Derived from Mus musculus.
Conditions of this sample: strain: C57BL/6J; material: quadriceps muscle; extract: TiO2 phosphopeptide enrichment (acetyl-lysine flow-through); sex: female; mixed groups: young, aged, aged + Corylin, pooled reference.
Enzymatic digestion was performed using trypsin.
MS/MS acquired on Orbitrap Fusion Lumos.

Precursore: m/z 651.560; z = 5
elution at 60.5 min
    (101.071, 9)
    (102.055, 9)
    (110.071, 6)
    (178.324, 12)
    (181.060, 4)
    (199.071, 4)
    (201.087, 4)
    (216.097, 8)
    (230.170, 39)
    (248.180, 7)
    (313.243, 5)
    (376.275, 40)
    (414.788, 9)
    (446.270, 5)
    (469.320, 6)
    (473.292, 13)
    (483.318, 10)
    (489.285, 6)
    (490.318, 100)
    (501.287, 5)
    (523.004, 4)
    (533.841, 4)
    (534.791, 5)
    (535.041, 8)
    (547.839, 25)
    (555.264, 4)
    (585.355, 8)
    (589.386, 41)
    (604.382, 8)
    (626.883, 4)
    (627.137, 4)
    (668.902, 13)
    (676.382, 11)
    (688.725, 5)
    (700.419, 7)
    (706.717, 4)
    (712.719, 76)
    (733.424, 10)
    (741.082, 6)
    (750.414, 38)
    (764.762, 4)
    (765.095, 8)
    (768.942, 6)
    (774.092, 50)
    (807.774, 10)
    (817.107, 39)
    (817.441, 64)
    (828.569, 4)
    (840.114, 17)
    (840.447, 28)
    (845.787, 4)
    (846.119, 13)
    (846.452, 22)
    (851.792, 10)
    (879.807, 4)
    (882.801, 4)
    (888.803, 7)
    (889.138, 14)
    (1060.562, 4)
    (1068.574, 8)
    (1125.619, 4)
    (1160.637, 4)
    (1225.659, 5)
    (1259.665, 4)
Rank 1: [+229.1629]-K[+229.1629]IQHELEEAEERADIAESQVNK[+229.1629] (prob. 0.50); else [+229.1629]-K[+229.1629]LQHELEEAEERADIAESQVNK[+229.1629] (prob. 0.50)
Mass alone cannot separate the I and L versions.
Observed mass: 3252.764 Da
Interpreted peaks, taking the likeliest candidate: 101.071 = Imm-Q, 102.055 = Imm-E, 110.071 = Imm-H, 201.087 = int(EA), 216.097 = int(SQ), 230.170 = tag ion, 376.275 = y1, 414.788 = b3^2, 446.270 = b7^3, 473.292 = y2-NH3, 483.318 = b4^2, 489.285 = b8^3, 490.318 = y2, 547.839 = b5^2, 589.386 = y3, 604.382 = b6^2, 668.902 = b7^2, 700.419 = y4-NH3, 733.424 = b8^2, 768.942 = b9^2, 817.441 = b17^3, 828.569 = b3, 846.452 = b18^3, 889.138 = b19^3, 1060.562 = b14-NH3^2, 1125.619 = b15^2, 1225.659 = b17^2